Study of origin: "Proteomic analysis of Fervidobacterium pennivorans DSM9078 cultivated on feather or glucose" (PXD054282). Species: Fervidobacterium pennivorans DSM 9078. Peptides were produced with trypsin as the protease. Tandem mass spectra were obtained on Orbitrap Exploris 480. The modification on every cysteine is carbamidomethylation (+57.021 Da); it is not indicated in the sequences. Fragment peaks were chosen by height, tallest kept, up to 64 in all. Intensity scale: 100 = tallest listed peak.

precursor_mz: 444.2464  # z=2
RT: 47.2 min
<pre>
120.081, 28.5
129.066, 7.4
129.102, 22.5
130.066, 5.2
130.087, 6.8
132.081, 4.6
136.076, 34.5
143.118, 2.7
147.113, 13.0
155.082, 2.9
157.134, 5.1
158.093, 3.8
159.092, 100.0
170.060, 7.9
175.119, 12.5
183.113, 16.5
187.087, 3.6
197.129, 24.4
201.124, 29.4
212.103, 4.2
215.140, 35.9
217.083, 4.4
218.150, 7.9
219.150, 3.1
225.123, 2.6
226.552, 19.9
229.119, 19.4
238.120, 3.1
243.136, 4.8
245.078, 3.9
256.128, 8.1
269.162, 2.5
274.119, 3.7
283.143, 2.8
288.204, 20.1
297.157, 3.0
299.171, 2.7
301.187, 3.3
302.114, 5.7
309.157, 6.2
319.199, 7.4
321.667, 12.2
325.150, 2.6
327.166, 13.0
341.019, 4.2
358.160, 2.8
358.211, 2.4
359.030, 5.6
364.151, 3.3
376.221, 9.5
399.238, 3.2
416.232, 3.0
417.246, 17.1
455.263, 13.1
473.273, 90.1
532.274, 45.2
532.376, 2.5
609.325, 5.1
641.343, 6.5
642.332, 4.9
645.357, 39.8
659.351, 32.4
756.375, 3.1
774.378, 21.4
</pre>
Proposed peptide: EIIDEIR [tentative] or ELIDELR [tentative]
Mass alone cannot separate the I and L versions.
Measured neutral mass: 886.478 Da
Marked peaks under the best match:
<pre>
120.081, 28.5 <?>
129.066, 7.4 <?>
129.102, 22.5 <?>
130.066, 5.2 <?>
130.087, 6.8 <?>
132.081, 4.6 <?>
136.076, 34.5 <?>
143.118, 2.7 <?>
147.113, 13.0 <?>
155.082, 2.9 <?>
157.134, 5.1 <?>
158.093, 3.8 <y1-NH3>
159.092, 100.0 <?>
170.060, 7.9 <?>
175.119, 12.5 <y1>
183.113, 16.5 <?>
187.087, 3.6 <?>
197.129, 24.4 <?>
201.124, 29.4 <?>
212.103, 4.2 <?>
215.140, 35.9 <a2>
217.083, 4.4 <?>
218.150, 7.9 <?>
219.150, 3.1 <?>
225.123, 2.6 <b2-H2O>
226.552, 19.9 <?>
229.119, 19.4 <?>
238.120, 3.1 <?>
243.136, 4.8 <b2>
245.078, 3.9 <?>
256.128, 8.1 <?>
269.162, 2.5 <?>
274.119, 3.7 <?>
283.143, 2.8 <?>
288.204, 20.1 <y2>
297.157, 3.0 <?>
299.171, 2.7 <?>
301.187, 3.3 <?>
302.114, 5.7 <?>
309.157, 6.2 <?>
319.199, 7.4 <?>
321.667, 12.2 <?>
325.150, 2.6 <?>
327.166, 13.0 <?>
341.019, 4.2 <?>
358.160, 2.8 <internal-IDE>
358.211, 2.4 <?>
359.030, 5.6 <?>
364.151, 3.3 <?>
376.221, 9.5 <?>
399.238, 3.2 <y3-H2O>
416.232, 3.0 <?>
417.246, 17.1 <y3>
455.263, 13.1 <?>
473.273, 90.1 <?>
532.274, 45.2 <y4>
532.376, 2.5 <?>
609.325, 5.1 <?>
641.343, 6.5 <?>
642.332, 4.9 <?>
645.357, 39.8 <y5>
659.351, 32.4 <?>
756.375, 3.1 <?>
774.378, 21.4 <?>
</pre>
Likely interfering peptide: LDWPGTAK, 2+, precursor 444.23. Ions: y1 147.113, y2 218.150, b2 229.119, y3 319.199, y4 376.221, y5 473.273, y6 659.351, y7 774.378